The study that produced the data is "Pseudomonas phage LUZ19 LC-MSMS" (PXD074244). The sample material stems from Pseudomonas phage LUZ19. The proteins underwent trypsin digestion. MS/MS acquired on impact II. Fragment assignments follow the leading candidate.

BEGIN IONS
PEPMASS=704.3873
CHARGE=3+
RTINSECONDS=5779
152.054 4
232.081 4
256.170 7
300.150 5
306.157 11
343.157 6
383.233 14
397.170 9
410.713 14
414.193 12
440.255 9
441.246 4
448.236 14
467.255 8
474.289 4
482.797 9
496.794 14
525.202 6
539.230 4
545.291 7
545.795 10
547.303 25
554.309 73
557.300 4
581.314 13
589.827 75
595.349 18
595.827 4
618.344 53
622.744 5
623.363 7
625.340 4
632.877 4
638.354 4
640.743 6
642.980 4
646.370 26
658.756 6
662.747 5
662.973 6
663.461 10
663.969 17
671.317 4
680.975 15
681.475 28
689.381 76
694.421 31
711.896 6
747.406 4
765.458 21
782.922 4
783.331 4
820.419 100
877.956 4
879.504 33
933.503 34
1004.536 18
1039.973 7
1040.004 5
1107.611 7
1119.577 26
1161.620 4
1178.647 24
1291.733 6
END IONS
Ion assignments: 448.236: y4, 547.303: y5 +V, 618.344: y6 +A, 689.381: y7 +A, 820.419: y8 +M, 410.713: y8^2, 933.503: y9 +L, 467.255: y9^2, 1004.536: y10 +A, 1119.577: y11 +D, 595.349: b5, 694.421: b6 +V, 765.458: b7 +A, 383.233: b7^2, 879.504: b8 +N, 440.255: b8^2, 496.794: b9^2 +L, 1107.611: b10 +D, 554.309: b10^2, 1178.647: b11 +A, 589.827: b11^2, 1291.733: b12 +L, 646.370: b12^2, 711.896: b13^2 +M, 747.406: b14^2 +A, 782.922: b15^2 +A, 545.795: b10-17^2, 1161.620: b11-17, 581.314: b11-17^2, 343.157: internal-NLD, 414.193: internal-ANLD
Call: VRPELVANLDALMAAVETAK, probability 99%
Formula: C92H159N25O29S
Precursor error: -2.6 ppm
Bond coverage: 12 of 19
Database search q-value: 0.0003
From protein: Phage particle protein (gp48, A9J7E5)
Residues: 57-76
Taxon: Pseudomonas phage
Order not fixed by the main ion series: V1-L5, E17-K20